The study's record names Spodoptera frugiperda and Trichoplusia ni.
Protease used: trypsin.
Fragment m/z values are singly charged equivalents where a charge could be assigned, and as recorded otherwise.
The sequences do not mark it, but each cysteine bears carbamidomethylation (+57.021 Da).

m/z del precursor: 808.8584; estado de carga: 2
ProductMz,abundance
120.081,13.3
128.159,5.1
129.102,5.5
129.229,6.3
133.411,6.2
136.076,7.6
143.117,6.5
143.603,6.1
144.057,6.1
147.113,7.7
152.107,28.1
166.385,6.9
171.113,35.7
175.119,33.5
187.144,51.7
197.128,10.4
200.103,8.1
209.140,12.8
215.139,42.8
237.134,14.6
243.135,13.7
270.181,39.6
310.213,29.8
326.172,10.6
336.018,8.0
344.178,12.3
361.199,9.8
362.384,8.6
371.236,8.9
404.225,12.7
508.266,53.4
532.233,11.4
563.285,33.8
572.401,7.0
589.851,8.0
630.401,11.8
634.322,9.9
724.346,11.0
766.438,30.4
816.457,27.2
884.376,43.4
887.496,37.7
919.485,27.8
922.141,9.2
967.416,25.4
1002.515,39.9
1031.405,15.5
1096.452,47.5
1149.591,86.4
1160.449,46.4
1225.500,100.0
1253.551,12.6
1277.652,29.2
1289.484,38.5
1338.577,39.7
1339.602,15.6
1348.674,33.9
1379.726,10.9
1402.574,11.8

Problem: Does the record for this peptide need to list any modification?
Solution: Reportable modification: yes; oxidation on M6.

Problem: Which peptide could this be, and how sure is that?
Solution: LTIEEM(+15.99)CTDFWR (confident, 99%)

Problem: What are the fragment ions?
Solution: 175.119: y1, 361.199: y2, 508.266: y3, 724.346: y5, 884.376: y6, 1031.405: y7, 1160.449: y8, 1289.484: y9, 1402.574: y10, 215.139: b2, 1096.452: y8-CH4SO, 1225.500: y9-CH4SO, 1338.577: y10-CH4SO, 197.128: b2-H2O, 310.213: b3-H2O, 187.144: a2, 120.081: imm(F)

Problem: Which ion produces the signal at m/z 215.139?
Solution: At m/z 215.139: b2, corresponding to the first 2 residues (LT), charge 1+.

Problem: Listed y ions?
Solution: y1, y2, y3, y5, y6, y7, y8, y9 and y10.

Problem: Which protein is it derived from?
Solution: UDP-glucose 4-epimerase (LOC113503711, A0A7E5WLG4, Trichoplusia ni), residues 326 to 337.